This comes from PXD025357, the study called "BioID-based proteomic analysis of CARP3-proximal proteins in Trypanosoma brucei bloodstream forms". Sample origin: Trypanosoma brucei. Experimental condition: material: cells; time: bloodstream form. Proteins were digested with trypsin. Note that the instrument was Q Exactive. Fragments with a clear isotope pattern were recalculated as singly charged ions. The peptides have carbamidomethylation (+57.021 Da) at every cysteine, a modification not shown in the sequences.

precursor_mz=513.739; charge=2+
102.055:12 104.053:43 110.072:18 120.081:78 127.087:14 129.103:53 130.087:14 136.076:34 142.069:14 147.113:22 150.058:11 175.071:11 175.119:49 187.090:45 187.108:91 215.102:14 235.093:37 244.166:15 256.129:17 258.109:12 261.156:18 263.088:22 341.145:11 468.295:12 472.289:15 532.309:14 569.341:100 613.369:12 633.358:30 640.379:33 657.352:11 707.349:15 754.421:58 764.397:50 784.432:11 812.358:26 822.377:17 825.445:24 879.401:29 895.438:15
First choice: MMMTSGAAVK (prob. 0.90)
Elemental formula: C41H75N11O13S3
Matched intensity: 27%
Bonds covered: 5 of 9
Protein's organism: Trypanosoma brucei
Precursor neutral mass: 1025.463 Da
Stretches of unproven order: S5-V9
Marked peaks: imm. M 104.053, y1-H2O 129.103, y1-NH3 130.087, y1 147.113, a2 235.093, b2 263.088, y6 532.309, y7 633.358, y8 764.397, y9 895.438